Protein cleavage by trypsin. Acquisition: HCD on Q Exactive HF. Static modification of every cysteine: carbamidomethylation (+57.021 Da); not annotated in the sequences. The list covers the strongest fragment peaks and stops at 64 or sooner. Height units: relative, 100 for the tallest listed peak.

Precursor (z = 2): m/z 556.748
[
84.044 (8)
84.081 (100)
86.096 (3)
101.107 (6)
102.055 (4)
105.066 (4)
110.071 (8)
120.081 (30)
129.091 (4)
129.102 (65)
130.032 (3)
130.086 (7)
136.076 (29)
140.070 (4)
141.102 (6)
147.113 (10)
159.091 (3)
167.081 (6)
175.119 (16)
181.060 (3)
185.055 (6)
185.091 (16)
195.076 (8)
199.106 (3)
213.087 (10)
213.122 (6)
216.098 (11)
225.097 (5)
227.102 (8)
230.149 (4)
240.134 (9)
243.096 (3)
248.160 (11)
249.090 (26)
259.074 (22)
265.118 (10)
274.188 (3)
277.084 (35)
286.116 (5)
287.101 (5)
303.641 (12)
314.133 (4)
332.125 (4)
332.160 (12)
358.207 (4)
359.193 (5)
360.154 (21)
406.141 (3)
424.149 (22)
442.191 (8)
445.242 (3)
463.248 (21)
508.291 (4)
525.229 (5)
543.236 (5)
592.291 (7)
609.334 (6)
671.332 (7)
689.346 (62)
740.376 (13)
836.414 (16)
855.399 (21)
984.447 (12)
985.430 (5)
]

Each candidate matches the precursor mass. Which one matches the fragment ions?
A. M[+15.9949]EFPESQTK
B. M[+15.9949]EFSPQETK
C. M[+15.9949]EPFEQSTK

The answer is A. In terms of matched b and y ions, the counts are 8 for A, 6 for B and 6 for C.

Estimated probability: 99%
Peak annotations: 84.044 (imm. E-18) | 84.081 (imm. K-17) | 101.107 (imm. K) | 102.055 (imm. E) | 120.081 (imm. F) | 129.102 (y(1)-18) | 130.086 (y(1)-17) | 147.113 (y(1)) | 213.087 (b(2)-64) | 230.149 (y(2)-18) | 248.160 (y(2)) | 249.090 (a(2)) | 259.074 (b(2)-18) | 277.084 (b(2)) | 314.133 (int PES) | 358.207 (y(3)-18) | 359.193 (y(3)-17) | 360.154 (b(3)-64) | 406.141 (b(3)-18) | 424.149 (b(3)) | 442.191 (int PESQ) | 445.242 (y(4)-18) | 463.248 (y(4)) | 543.236 (int PESQT) | 592.291 (y(5)) | 671.332 (y(6)-18) | 689.346 (y(6)) | 836.414 (y(7))
Likely co-fragmented peptide: KEDMTYAVR (2+), giving 175.119 (y(1)) | 274.188 (y(2)) | 609.334 (y(5)) | 740.376 (y(6)) | 855.399 (y(7)) | 984.447 (y(8))